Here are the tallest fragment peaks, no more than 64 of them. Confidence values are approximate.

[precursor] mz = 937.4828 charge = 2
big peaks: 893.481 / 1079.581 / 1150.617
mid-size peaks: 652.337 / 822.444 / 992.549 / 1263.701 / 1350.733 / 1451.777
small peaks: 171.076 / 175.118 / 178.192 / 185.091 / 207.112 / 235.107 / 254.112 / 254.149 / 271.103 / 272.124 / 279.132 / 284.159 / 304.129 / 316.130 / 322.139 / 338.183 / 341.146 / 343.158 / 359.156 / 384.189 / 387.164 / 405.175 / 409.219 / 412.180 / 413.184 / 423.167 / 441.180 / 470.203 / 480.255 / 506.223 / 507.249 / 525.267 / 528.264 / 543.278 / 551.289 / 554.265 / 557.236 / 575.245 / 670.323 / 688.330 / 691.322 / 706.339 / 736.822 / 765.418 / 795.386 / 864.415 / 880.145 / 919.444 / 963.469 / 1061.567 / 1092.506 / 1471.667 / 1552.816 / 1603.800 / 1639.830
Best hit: AYSTTSIASVAGLTAAAYR (99%)
Modified residues: none
Mass error: -3.8 ppm
Precursor neutral mass: 1872.951 Da
What each peak is: 175.118 [y1], 338.183 [y2], 409.219 [y3], 480.255 [y4], 551.289 [y5], 652.337 [y6], 765.418 [y7], 822.444 [y8], 893.481 [y9], 992.549 [y10], 1079.581 [y11], 1150.617 [y12], 1263.701 [y13], 1350.733 [y14], 1451.777 [y15], 1552.816 [y16], 235.107 [b2], 322.139 [b3], 795.386 [b8], 1061.567 [y11-H2O], 304.129 [b3-H2O], 405.175 [b4-H2O], 506.223 [b5-H2O], 706.339 [b7-H2O], 963.469 [b10-H2O], 207.112 [a2]

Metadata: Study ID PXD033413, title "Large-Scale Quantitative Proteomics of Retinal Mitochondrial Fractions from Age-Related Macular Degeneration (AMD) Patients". The sample analysed here came from Homo sapiens. Sample details: material: retinal pigment epithelium, organelle-enriched fraction; clinical group: early AMD (Minnesota Grading System stage 2). The peptides come from proteins digested with trypsin. Which instrument? Orbitrap Fusion Lumos.